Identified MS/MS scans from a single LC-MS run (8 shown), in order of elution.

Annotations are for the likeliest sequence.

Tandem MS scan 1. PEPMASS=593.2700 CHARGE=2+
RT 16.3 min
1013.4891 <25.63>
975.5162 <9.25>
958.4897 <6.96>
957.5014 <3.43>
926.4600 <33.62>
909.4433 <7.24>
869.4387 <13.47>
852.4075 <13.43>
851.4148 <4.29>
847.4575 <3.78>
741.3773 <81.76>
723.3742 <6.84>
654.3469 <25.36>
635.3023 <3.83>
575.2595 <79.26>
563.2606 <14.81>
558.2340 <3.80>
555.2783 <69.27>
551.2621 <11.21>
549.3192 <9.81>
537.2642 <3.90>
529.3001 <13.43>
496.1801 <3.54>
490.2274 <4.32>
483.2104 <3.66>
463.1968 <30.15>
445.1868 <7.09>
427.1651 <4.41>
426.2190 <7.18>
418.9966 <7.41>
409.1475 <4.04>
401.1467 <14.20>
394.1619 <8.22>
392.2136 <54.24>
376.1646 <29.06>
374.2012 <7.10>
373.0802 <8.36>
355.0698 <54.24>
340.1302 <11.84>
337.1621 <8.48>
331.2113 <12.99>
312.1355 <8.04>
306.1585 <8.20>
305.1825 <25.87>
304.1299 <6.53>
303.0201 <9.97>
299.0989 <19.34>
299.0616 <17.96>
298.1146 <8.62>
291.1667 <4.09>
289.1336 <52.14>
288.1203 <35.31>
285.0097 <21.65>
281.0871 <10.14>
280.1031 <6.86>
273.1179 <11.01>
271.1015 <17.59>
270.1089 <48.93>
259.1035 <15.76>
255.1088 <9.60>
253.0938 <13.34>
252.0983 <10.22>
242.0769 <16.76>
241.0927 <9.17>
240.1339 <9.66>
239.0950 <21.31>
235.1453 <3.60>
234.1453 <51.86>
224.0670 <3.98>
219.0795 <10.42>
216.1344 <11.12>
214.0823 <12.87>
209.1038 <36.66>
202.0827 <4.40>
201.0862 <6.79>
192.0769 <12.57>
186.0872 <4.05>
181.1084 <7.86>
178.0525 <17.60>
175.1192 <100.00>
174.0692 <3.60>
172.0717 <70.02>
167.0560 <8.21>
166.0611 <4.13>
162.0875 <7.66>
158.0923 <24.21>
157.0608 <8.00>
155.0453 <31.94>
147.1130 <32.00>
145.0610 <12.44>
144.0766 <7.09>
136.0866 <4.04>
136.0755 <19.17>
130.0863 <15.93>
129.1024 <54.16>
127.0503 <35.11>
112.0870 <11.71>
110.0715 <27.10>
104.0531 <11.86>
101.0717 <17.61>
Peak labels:
y1: 147.1130
y2: 234.1453
y3: 305.1825
y4: 392.2136
y5: 555.2783
y6: 654.3469
y7: 741.3773
y8: 869.4387
y9: 926.4600
y10: 1013.4891
b2: 172.0717
b3: 259.1035
y1-H2O: 129.1024
y1-NH3: 130.0863
y2-H2O: 216.1344
y4-H2O: 374.2012
y5-H2O: 537.2642
y7-H2O: 723.3742
y8-NH3: 852.4075
y8-H2O++: 426.2190
b2-NH3: 155.0453
b3-H2O: 241.0927
b3-NH3: 242.0769
b4-H2O: 298.1146
b4-NH3: 299.0989
a2: 144.0766
internal SGQ-H2O: 255.1088
internal SGQ: 273.1179
immonium Q: 101.0717
immonium Y: 136.0755
Interpretation: GNSGQSVYSASK isolated at M+1
Conf.: 0.90
Other candidates: nothing close
Elemental formula: C48H77N15O20
Theoretical neutral mass: 1183.5469 Da
Cleavages seen: 10 of 11
Measured neutral mass: 1184.525 Da (M+1 peak)

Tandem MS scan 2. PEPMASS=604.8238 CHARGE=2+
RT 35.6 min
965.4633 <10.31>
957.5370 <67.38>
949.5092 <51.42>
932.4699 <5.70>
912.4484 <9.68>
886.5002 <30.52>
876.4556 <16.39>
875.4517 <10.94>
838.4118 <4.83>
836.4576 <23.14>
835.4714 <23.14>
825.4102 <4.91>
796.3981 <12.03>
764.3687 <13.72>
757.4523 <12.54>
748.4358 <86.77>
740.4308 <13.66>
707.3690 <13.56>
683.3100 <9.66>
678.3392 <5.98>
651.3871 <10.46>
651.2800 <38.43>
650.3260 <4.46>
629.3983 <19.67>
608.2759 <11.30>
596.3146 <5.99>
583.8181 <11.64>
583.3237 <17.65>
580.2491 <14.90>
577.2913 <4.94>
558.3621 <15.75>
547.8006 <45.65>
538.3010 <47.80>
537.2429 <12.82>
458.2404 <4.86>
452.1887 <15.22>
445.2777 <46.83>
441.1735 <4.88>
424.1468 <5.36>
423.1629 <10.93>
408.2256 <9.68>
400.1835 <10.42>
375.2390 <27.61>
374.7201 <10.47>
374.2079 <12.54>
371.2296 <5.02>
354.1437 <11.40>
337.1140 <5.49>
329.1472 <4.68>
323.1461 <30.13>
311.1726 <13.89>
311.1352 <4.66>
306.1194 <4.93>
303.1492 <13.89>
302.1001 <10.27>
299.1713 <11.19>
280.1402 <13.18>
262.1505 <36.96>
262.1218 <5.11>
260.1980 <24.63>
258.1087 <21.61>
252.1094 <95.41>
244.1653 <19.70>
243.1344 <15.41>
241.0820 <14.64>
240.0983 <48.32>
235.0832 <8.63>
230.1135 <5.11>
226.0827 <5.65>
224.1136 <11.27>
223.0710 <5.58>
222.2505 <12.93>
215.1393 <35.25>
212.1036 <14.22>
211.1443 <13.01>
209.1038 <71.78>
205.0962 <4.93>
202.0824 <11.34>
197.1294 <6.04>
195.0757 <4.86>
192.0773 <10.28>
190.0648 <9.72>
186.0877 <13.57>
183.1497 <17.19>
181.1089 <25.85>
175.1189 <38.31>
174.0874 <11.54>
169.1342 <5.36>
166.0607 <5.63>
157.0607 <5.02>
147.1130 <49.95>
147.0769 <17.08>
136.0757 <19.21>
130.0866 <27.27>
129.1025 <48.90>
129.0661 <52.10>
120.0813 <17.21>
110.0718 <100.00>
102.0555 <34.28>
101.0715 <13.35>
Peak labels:
y1: 147.1130
y2: 260.1980
y4: 445.2777
y5: 558.3621
y6: 629.3983
y7: 757.4523
y8: 886.5002
y9: 957.5370
y10++: 547.8006
b2: 252.1094
b3: 323.1461
b4: 452.1887
b5: 580.2491
b6: 651.2800
b7: 764.3687
y1-H2O: 129.1025
y1-NH3: 130.0866
y3-NH3: 371.2296
y7-NH3: 740.4308
a2: 224.1136
precursor-NH3++: 596.3146
internal IGQ: 299.1713
internal AEQ-H2O: 311.1352
internal AEQ: 329.1472
internal AEQA: 400.1835
immonium Q: 101.0715
immonium E: 102.0555
immonium H: 110.0718
Interpretation: [+43.0058]-AHAEQAIGQLK
Conf.: 0.99
Other candidates: nothing close
Elemental formula: C51H85N17O17
Theoretical neutral mass: 1207.6309 Da
Cleavages seen: 9 of 10
Measured neutral mass: 1207.633 Da

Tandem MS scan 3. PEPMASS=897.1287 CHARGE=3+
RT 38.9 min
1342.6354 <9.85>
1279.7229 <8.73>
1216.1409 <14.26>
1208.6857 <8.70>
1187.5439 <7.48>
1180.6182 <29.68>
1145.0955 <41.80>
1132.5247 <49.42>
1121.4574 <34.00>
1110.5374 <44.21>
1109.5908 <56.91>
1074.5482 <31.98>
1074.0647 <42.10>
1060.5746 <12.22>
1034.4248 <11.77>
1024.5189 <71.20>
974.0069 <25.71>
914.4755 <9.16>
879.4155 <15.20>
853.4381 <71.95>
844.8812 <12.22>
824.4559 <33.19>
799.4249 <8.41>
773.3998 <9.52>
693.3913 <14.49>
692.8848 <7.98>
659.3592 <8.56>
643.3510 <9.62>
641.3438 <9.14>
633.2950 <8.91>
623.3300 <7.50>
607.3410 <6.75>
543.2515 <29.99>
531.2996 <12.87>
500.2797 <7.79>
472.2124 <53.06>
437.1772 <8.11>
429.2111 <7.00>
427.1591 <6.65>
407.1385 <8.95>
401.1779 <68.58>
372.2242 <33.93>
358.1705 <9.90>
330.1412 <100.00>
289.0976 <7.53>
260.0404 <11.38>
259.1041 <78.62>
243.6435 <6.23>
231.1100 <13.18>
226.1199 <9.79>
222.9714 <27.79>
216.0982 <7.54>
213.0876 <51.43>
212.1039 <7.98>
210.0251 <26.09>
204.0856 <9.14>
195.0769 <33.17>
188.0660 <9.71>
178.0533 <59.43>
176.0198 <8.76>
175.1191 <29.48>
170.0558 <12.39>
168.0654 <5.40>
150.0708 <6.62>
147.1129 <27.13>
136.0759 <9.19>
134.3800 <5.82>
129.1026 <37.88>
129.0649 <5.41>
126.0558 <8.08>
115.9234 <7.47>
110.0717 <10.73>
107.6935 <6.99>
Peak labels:
y1: 147.1129
y3: 372.2242
y4: 500.2797
y7: 824.4559
y11: 1208.6857
y12: 1279.7229
y18++: 974.0069
y19++: 1024.5189
y20++: 1074.0647
y21++: 1109.5908
y22++: 1145.0955
y23++: 1180.6182
y24++: 1216.1409
b2: 188.0660
b3: 259.1041
b4: 330.1412
b5: 401.1779
b6: 472.2124
b7: 543.2515
y1-H2O: 129.1026
y17-H2O++: 914.4755
b2-H2O: 170.0558
a3: 231.1100
internal GA: 129.0649
internal PQ: 226.1199
immonium H: 110.0717
Interpretation: [+43.0058]-SGAAAAAVTTETAQHAQGAKPQVQPQK
Conf.: 0.99
Other candidates: nothing close
Elemental formula: C112H185N37O40
Theoretical neutral mass: 2688.3580 Da
Cleavages seen: 14 of 26
Measured neutral mass: 2688.364 Da

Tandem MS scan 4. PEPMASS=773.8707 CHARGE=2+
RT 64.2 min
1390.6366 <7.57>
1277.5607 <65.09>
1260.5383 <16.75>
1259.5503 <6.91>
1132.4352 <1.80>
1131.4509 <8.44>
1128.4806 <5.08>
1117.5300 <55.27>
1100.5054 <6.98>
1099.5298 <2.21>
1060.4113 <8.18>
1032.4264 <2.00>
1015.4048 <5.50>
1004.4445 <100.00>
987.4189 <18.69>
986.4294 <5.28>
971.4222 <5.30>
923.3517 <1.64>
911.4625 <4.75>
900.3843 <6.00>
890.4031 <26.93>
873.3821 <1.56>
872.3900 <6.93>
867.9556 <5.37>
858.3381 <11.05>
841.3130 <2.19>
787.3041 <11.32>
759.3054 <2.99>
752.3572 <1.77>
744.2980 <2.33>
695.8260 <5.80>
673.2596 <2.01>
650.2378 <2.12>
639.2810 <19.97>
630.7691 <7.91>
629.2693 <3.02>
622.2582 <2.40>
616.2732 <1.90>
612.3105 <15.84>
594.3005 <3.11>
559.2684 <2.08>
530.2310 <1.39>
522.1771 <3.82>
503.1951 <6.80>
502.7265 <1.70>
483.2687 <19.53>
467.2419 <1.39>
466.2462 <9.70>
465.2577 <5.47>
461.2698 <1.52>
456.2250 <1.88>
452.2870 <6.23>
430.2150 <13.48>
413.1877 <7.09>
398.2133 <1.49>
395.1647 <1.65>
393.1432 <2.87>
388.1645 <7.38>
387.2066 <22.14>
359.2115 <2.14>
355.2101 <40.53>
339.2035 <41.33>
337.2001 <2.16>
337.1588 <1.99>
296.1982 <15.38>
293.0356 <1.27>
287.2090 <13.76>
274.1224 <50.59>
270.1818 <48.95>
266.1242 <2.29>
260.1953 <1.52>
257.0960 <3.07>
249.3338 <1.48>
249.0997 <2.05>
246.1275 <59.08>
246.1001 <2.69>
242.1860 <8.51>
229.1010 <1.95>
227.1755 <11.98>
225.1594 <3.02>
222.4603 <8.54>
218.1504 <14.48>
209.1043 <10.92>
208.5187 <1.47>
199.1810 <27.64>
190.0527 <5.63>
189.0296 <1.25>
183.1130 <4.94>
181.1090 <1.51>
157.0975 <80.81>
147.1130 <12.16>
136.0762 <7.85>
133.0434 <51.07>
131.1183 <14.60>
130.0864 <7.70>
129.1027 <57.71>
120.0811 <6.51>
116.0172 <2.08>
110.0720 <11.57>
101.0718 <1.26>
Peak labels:
y1: 147.1130
y2: 218.1504
y3: 355.2101
y4: 483.2687
y5: 612.3105
y7: 890.4031
y8: 1004.4445
y8++: 502.7265
y9: 1117.5300
y9++: 559.2684
y10: 1277.5607
y10++: 639.2810
y11: 1390.6366
y11++: 695.8260
b1: 157.0975
b2: 270.1818
b3: 430.2150
y1-NH3: 130.0864
y3-H2O: 337.2001
y4-H2O: 465.2577
y4-NH3: 466.2462
y5-H2O: 594.3005
y7-H2O: 872.3900
y7-NH3: 873.3821
y8-H2O: 986.4294
y8-NH3: 987.4189
y9-NH3: 1100.5054
y10-H2O: 1259.5503
y10-NH3: 1260.5383
y10-NH3++: 630.7691
a1: 129.1027
a2: 242.1860
internal HA-CO: 181.1090
internal HA: 209.1043
internal IC[+57.0215]-CO: 246.1275
internal QH: 266.1242
internal IC[+57.0215]: 274.1224
internal IC[+57.0215]I: 387.2066
internal C[+57.0215]IN: 388.1645
internal NDY: 393.1432
internal C[+57.0215]IND: 503.1951
immonium Q: 101.0718
immonium H: 110.0720
immonium C(cam): 133.0434
immonium Y: 136.0762
Interpretation: [+43.0058]-LIC[+57.0215]INDYEQHAK
Conf.: 0.99
Other candidates: nothing close
Elemental formula: C66H103N19O22S
Theoretical neutral mass: 1545.7246 Da
Cleavages seen: 10 of 11
Measured neutral mass: 1545.727 Da

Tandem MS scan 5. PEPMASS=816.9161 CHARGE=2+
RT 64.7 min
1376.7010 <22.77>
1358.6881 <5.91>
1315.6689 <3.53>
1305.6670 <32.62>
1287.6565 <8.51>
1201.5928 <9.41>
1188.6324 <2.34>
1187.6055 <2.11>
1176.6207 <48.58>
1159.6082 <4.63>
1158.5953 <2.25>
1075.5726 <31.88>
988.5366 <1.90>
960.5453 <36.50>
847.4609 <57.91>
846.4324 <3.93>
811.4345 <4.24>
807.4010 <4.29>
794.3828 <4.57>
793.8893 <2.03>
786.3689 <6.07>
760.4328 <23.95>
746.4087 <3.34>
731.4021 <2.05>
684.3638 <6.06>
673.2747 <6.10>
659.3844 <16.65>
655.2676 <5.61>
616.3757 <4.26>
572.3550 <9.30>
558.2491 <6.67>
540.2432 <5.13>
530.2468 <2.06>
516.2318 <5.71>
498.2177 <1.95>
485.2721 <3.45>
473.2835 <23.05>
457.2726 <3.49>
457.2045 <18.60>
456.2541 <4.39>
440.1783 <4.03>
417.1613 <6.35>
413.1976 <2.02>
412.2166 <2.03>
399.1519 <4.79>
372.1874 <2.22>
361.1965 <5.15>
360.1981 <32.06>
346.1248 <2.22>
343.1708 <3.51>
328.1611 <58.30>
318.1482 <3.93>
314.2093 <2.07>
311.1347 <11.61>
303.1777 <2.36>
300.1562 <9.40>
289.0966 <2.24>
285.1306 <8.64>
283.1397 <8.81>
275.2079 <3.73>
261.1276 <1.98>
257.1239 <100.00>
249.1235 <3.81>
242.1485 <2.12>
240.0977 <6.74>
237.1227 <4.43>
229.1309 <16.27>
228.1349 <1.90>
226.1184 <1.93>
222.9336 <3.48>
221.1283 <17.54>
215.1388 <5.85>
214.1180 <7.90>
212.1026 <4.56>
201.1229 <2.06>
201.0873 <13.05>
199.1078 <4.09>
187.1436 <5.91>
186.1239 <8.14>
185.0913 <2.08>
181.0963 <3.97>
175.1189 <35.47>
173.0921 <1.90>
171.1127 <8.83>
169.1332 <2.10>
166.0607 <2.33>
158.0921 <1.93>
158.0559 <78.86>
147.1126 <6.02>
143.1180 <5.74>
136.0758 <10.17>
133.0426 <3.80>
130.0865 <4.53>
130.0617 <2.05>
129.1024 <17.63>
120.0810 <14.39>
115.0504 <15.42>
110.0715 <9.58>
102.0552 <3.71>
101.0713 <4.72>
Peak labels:
y1: 175.1189
y2: 303.1777
y3: 360.1981
y4: 473.2835
y5: 572.3550
y6: 659.3844
y7: 760.4328
y8: 847.4609
y9: 960.5453
y10: 1075.5726
y11: 1176.6207
y12: 1305.6670
y13: 1376.7010
b1: 158.0559
b2: 257.1239
b3: 328.1611
b4: 457.2045
b5: 558.2491
b6: 673.2747
b7: 786.3689
y1-NH3: 158.0921
y3-NH3: 343.1708
y4-NH3: 456.2541
y12-H2O: 1287.6565
y13-H2O: 1358.6881
b2-NH3: 240.0977
b3-NH3: 311.1347
b4-NH3: 440.1783
b5-H2O: 540.2432
b6-H2O: 655.2676
a1: 130.0617
a2: 229.1309
internal VA-CO: 143.1180
internal VA: 171.1127
internal AE-CO: 173.0921
internal AE: 201.0873
internal LS: 201.1229
internal VAE: 300.1562
internal ETD: 346.1248
internal AETD: 417.1613
immonium Q: 101.0713
immonium E: 102.0552
Interpretation: [+43.0058]-NVAETDLSTSVLGQR
Conf.: 0.99
Other candidates: nothing close
Elemental formula: C66H113N21O27
Theoretical neutral mass: 1631.8115 Da
Cleavages seen: 14 of 14
Measured neutral mass: 1631.818 Da

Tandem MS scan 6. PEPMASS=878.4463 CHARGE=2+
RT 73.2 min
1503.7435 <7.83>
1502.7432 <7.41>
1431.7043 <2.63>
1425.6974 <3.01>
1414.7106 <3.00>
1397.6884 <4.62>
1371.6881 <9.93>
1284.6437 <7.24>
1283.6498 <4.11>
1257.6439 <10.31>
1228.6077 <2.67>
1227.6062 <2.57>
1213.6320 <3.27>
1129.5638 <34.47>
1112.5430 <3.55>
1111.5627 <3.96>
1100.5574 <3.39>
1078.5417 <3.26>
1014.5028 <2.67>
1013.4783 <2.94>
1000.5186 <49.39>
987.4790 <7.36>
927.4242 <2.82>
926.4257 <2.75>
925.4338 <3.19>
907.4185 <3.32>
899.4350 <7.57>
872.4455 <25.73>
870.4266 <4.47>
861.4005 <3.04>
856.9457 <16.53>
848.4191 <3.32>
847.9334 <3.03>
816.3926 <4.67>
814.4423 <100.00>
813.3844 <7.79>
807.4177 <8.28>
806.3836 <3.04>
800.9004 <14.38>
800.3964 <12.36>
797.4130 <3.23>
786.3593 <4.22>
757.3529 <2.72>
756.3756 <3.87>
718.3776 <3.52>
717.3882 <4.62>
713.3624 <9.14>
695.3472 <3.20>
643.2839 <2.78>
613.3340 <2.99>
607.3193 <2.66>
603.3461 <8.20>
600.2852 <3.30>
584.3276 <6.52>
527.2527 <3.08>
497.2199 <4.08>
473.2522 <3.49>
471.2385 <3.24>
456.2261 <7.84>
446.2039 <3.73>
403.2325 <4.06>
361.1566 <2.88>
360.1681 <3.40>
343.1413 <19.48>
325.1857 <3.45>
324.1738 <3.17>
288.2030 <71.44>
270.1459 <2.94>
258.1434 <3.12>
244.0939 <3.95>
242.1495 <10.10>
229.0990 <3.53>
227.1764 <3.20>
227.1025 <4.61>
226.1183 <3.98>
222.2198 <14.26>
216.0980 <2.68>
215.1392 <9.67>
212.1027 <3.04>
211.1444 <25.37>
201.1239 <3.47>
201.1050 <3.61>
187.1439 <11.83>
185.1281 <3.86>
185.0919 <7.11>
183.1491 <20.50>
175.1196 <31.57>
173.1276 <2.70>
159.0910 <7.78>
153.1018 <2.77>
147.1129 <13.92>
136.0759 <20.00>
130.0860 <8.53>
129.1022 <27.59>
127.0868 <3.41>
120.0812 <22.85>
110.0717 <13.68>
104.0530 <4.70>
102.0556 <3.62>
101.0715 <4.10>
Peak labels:
y1: 175.1196
y2: 288.2030
y3: 403.2325
y6: 717.3882
y7: 814.4423
y8: 1000.5186
y9: 1129.5638
y10: 1257.6439
y11: 1371.6881
y12: 1502.7432
y13++: 800.3964
b6: 756.3756
y5-NH3: 613.3340
y7-NH3: 797.4130
y9-H2O: 1111.5627
y9-NH3: 1112.5430
b7-NH3: 925.4338
a1: 129.1022
internal PS: 185.0919
internal PM-CO: 201.1050
internal PM: 229.0990
internal KE: 258.1434
internal PMN: 343.1413
internal PMNK: 471.2385
internal PMNKE: 600.2852
internal PMNKEW: 786.3593
immonium E: 102.0556
immonium M: 104.0530
immonium W: 159.0910
y13++ iso1: 800.9004
y12 iso1: 1503.7435
Interpretation: [+43.0058]-LPMNKEWPSNLDLR
Conf.: 0.98
Other candidates: nothing close
Elemental formula: C77H122N22O23S
Theoretical neutral mass: 1754.8774 Da
Cleavages seen: 11 of 13
Measured neutral mass: 1754.878 Da

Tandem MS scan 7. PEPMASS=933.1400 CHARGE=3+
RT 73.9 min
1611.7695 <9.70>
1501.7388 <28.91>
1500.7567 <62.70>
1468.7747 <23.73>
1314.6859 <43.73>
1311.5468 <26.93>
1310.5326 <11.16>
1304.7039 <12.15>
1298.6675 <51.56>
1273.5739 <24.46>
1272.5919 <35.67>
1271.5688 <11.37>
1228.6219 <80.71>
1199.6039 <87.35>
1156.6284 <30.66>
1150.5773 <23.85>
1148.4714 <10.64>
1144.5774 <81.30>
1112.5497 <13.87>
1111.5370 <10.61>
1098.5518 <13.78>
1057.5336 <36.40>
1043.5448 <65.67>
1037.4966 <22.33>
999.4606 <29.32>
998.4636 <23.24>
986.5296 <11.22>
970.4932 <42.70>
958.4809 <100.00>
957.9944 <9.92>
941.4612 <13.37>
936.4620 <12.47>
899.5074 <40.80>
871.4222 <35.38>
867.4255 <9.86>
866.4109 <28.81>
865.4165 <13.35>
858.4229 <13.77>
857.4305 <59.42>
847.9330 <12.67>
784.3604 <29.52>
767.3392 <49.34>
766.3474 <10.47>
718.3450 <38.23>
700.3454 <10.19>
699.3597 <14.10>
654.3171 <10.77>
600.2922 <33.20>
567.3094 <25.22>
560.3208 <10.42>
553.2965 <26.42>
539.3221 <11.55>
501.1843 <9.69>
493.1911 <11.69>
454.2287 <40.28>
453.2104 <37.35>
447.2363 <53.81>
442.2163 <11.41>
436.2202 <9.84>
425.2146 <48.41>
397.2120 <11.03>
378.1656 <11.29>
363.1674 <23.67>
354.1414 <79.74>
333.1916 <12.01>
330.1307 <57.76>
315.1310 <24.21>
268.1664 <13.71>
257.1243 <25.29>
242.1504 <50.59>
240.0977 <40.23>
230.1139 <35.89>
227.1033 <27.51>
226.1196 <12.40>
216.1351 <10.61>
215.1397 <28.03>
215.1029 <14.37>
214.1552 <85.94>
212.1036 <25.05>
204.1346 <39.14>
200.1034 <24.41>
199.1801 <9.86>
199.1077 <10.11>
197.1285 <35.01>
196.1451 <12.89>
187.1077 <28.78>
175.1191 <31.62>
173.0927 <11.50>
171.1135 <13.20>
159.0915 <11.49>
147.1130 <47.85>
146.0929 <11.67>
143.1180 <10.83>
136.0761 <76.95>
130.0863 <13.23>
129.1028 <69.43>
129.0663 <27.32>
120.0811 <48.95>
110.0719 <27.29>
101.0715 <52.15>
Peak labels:
y1: 147.1130
y2: 204.1346
y5: 600.2922
y6: 699.3597
y8: 857.4305
y9: 958.4809
y11: 1144.5774
y13: 1314.6859
y15: 1500.7567
b2: 257.1243
b7: 784.3604
y1-H2O: 129.1028
y1-NH3: 130.0863
y2-NH3: 187.1077
y9-NH3: 941.4612
y16-NH3: 1611.7695
b2-NH3: 240.0977
b3-NH3: 354.1414
b4-NH3: 453.2104
b7-H2O: 766.3474
b7-NH3: 767.3392
b8-H2O: 865.4165
b9-H2O: 936.4620
b10-H2O: 1037.4966
b11-H2O: 1150.5773
a1: 101.0715
internal AVA: 242.1504
internal DQA: 315.1310
immonium H: 110.0719
Interpretation: QQNVDQAVATLQGEGLSVTGTVC[+57.0215]HVGK isolated at M+1
Conf.: 0.90
Other candidates: nothing close
Elemental formula: C116H194N36O42S
Theoretical neutral mass: 2795.3872 Da
Cleavages seen: 11 of 26
Measured neutral mass: 2796.398 Da (M+1 peak)

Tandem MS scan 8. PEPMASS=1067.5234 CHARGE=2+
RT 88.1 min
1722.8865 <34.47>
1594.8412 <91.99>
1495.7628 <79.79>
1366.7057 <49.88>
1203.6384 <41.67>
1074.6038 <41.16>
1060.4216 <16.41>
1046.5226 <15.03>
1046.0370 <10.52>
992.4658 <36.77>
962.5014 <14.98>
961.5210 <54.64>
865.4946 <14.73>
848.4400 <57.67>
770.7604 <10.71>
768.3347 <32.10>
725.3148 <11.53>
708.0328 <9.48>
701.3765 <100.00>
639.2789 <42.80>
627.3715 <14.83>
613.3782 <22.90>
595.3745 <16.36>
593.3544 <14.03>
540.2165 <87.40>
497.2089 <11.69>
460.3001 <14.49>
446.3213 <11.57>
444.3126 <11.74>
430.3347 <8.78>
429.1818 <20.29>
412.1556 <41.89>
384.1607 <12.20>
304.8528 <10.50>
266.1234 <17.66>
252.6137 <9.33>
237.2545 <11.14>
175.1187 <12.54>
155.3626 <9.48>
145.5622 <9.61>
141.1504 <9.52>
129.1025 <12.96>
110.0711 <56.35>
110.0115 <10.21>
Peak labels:
y1: 175.1187
y6: 701.3765
y7: 848.4400
y8: 961.5210
y9: 1074.6038
y10: 1203.6384
y11: 1366.7057
y12: 1495.7628
y13: 1594.8412
y14: 1722.8865
b4: 412.1556
b5: 540.2165
b6: 639.2789
b7: 768.3347
b9: 1060.4216
a4: 384.1607
internal HQ: 266.1234
immonium H: 110.0711
Interpretation: [+43.0058]-GSSHQVEYEILFPGC[+57.0215]VLR
Conf.: 0.99
Other candidates: nothing close
Elemental formula: C94H144N26O29S
Theoretical neutral mass: 2133.0313 Da
Cleavages seen: 10 of 17
Measured neutral mass: 2133.032 Da

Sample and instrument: Biological source: Homo sapiens. Enzyme used for proteolysis: trypsin. Fragmented using HCD.